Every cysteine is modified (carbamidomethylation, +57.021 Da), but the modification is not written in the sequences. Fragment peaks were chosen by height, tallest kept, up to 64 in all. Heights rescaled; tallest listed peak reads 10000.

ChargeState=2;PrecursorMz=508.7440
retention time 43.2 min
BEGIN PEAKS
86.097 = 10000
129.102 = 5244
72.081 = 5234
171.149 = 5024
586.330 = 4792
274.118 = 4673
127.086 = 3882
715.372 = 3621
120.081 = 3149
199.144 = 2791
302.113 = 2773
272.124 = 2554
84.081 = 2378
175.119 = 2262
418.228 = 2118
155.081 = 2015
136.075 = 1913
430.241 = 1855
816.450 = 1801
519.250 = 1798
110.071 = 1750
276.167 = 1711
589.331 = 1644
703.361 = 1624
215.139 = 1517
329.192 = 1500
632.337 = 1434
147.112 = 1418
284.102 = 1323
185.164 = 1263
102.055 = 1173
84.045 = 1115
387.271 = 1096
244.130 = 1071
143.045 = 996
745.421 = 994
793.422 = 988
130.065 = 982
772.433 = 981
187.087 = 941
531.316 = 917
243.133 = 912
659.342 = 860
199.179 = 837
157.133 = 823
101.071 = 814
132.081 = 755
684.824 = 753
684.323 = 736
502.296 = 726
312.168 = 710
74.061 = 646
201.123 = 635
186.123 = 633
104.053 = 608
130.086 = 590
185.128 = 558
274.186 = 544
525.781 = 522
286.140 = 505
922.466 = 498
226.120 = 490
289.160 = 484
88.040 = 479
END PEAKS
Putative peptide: DWEGVTPGR (0.99)
Molecular formula: C44H65N13O15; Calculated monoisotopic mass: 1015.4723 Da; Share of listed intensity explained: 29%; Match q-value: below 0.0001; Protein match: Medium-chain specific acyl-CoA dehydrogenase, mitochondrial (100114108, A0A7M7QWU1); Protein's organism: Nasonia vitripennis; Order taken from the database: D1-W2, G4-V5, P7-G8
Peak identities: imm V at 72.081, imm T at 74.061, imm E-H2O at 84.045, a1 at 88.040, imm E at 102.055, y1 at 175.119, a2 at 274.118, b2-H2O at 284.102, int EGV at 286.140, b2 at 302.113, y3-NH3 at 312.168, y3 at 329.192, y4 at 430.241, y6 at 586.330, y7 at 715.372
Another precursor seems to contribute: VVIGDLPSSK [z=2] - y1 at 147.112, b2 at 199.144, y4 at 418.228, y5 at 531.316, y7 at 703.361, y8 at 816.450

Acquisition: The sample comes from Nasonia vitripennis. Digestion enzyme: trypsin. For these measurements the instrument was Q Exactive HF.